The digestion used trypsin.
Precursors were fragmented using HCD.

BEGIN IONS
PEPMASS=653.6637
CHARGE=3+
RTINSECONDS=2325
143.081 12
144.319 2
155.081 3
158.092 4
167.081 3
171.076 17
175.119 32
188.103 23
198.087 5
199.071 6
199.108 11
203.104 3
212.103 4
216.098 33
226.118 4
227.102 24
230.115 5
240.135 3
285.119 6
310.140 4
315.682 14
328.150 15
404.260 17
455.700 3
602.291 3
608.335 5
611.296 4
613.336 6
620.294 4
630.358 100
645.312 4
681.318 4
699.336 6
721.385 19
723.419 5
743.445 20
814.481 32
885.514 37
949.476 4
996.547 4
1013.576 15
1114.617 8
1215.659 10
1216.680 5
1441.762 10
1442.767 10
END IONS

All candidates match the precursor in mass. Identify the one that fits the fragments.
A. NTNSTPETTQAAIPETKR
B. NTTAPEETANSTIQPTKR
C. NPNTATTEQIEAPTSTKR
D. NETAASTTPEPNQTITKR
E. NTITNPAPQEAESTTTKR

Best fit: A
b and y ions that find a matching peak: 14 for A, 4 for B, 3 for C, 2 for D and 3 for E.

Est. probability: 99%
Annotated peaks: y1 (175.119) | y3 (404.260) | y5 (630.358) | y5²⁺ (315.682) | y6 (743.445) | y7 (814.481) | y8 (885.514) | y9 (1013.576) | y10 (1114.617) | y11 (1215.659) | y11²⁺ (608.335) | y13 (1441.762) | y13²⁺ (721.385) | b2 (216.098) | y1-NH3 (158.092) | y5-NH3 (613.336) | y9-NH3 (996.547) | b2-H2O (198.087) | b2-NH3 (199.071) | a2 (188.103) | int(AA) (143.081) | int(TP) (199.108) | int(TT) (203.104) | int(TQ-H2O) (212.103) | int(PE) (227.102) | int(TQ) (230.115) | int(TPE-H2O) (310.140) | int(TPE) (328.150) | y13 13C (1442.767)